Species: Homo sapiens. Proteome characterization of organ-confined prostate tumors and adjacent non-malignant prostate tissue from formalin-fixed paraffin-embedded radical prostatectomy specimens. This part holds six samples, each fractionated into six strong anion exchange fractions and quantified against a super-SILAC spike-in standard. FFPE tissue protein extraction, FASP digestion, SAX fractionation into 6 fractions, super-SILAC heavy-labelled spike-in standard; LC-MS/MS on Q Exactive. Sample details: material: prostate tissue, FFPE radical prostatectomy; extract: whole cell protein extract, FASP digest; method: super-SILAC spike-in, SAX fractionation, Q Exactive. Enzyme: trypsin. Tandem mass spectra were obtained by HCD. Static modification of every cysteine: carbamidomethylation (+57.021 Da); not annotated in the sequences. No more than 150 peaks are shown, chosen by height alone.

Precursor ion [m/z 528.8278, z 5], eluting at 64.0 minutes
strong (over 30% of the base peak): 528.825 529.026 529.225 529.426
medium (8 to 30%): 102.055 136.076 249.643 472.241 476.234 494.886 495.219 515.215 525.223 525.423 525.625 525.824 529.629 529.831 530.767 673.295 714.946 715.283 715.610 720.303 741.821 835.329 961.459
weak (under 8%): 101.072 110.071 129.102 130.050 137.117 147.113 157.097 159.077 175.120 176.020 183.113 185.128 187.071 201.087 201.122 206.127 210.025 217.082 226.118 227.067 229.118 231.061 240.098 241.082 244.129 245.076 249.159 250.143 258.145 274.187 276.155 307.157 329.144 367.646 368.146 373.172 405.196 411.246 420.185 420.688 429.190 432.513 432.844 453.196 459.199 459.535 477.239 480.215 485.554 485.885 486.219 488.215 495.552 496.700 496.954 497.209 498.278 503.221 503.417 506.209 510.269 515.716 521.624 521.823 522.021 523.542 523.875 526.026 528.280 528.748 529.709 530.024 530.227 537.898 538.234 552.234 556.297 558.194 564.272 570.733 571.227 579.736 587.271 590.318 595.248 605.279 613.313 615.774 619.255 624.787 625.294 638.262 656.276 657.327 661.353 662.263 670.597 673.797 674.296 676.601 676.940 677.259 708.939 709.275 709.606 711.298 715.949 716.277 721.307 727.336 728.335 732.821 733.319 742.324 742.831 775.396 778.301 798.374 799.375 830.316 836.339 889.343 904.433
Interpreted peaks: [(101.072, "immonium Q"), (102.055, "a1"), (110.071, "immonium H"), (159.077, "int(EG-CO)"), (175.120, "y1"), (187.071, "int(EG)"), (206.127, "y3 2+"), (217.082, "int(DE-CO)"), (227.067, "int(DE-H2O)"), (231.061, "int(DD)"), (245.076, "int(DE)"), (249.643, "y4 2+"), (250.143, "y4 2+ isotope"), (274.187, "y2"), (307.157, "y5 2+"), (411.246, "y3"), (420.185, "y7-H2O 2+"), (420.688, "y7-H2O 2+ isotope"), (429.190, "y7 2+"), (432.513, "y11 3+"), (432.844, "y11 3+ isotope"), (494.886, "b11 3+"), (495.219, "b11 3+ isotope"), (495.552, "b11 3+ 2nd isotope"), (498.278, "y4"), (506.209, "y9-H2O 2+"), (510.269, "b4-H2O"), (515.215, "y9 2+"), (515.716, "y9 2+ isotope"), (525.223, "precursor-H2O 5+"), (525.423, "precursor-NH3 5+"), (525.625, "precursor-NH3 5+ isotope"), (525.824, "precursor-NH3 5+ 2nd isotope"), (526.026, "precursor-NH3 5+ 3rd isotope"), (528.280, "int(RELE)"), (528.825, "precursor 5+"), (529.026, "precursor 5+ isotope"), (529.225, "precursor 5+ 2nd isotope"), (529.426, "precursor 5+ 3rd isotope"), (537.898, "b12 3+"), (538.234, "int(RN(+0.98)HE)"), (570.733, "y10-H2O 2+"), (571.227, "y10-NH3 2+"), (579.736, "y10 2+"), (595.248, "b14 3+"), (615.774, "b9 2+"), (638.262, "b15 3+"), (657.327, "b5"), (673.295, "b10 2+"), (673.797, "b10 2+ isotope"), (674.296, "b10 2+ 2nd isotope"), (676.601, "b16 3+"), (676.940, "b16 3+ isotope"), (711.298, "y6-NH3"), (714.946, "b17 3+"), (715.283, "b17 3+ isotope"), (732.821, "b11-H2O 2+"), (733.319, "b11-H2O 2+ isotope"), (741.821, "b11 2+"), (742.324, "b11 2+ isotope"), (742.831, "b11 2+ 2nd isotope")]
Leading candidate: ERELEECQRN(+0.98)HEGDEDDSHVR
Confidence: 0.75
Could also be: ERELEECQ(+0.98)RNHEGDEDDSHVR - 0.25
The doubt is over which residue is modified.
Protein match: E3 ubiquitin-protein ligase CHIP (STUB1, Q9UNE7) | Location: 174-194 | Species: Homo sapiens